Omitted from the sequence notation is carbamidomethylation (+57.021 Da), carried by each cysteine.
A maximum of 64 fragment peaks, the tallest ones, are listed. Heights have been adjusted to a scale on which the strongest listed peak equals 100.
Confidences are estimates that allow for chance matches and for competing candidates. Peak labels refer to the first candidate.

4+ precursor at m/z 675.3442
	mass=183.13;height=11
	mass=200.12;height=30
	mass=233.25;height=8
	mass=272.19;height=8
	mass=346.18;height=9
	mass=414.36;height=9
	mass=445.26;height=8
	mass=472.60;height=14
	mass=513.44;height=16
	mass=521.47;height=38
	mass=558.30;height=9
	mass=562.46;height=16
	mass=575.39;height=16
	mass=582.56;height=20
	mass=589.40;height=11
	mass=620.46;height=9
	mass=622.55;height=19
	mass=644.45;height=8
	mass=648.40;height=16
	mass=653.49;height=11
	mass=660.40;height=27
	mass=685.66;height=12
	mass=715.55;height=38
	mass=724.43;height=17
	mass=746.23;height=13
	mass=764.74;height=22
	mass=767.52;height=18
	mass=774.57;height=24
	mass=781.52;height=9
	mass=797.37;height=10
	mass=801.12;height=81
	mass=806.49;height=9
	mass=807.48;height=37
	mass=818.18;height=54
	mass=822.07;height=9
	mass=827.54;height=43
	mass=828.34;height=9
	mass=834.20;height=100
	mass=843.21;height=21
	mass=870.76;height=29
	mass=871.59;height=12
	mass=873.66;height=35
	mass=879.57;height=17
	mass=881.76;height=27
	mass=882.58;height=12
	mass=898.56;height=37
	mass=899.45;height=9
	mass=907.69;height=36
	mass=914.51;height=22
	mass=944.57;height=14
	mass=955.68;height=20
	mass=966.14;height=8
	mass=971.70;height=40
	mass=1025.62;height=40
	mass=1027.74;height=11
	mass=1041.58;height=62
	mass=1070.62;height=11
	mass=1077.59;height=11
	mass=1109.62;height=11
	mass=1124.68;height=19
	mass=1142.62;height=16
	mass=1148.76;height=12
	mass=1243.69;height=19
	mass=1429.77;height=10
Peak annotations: 589.40 y6; 660.40 y7; 807.48 y8; 944.57 y9; 1041.58 y10; 521.47 y10(2+); 1142.62 y11; 1243.69 y12; 622.55 y12(2+); 1429.77 y13; 715.55 y13(2+); 843.21 y16(2+); 562.46 y16(3+); 907.69 y17(2+); 971.70 y18(2+); 648.40 y18(3+); 724.43 y20(3+); 801.12 y22(3+); 200.12 b2; 644.45 b6; 272.19 y2-17; 1124.68 y11-18; 898.56 y17-18(2+); 183.13 b2-17; 834.20 y23(3+) or y16-18(2+)
Match: AQVTEDIKEGVVWTTPHFAAASANR 99%
Modified residues: none
Elemental formula: C119H184N34O38
Calculated mass: 2697.3511 Da
Precursor error: -1.3 ppm
Bonds covered: 15 of 24
Precursor neutral mass: 2697.348 Da

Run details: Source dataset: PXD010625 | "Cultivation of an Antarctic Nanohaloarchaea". The sample: run type: fraction series; organism: Candidatus Nanohaloarchaeum antarcticus with Halorubrum lacusprofundi (enrichment co-culture); material: cells (whole cell protein extract); extract: SDS-PAGE gel slice, in-gel trypsin digest; fraction: gel slice 95-175 kDa. Proteins were proteolysed with trypsin. Data were collected on Orbitrap Fusion Lumos. Fragment masses are of low resolution, good to about 0.5 m/z.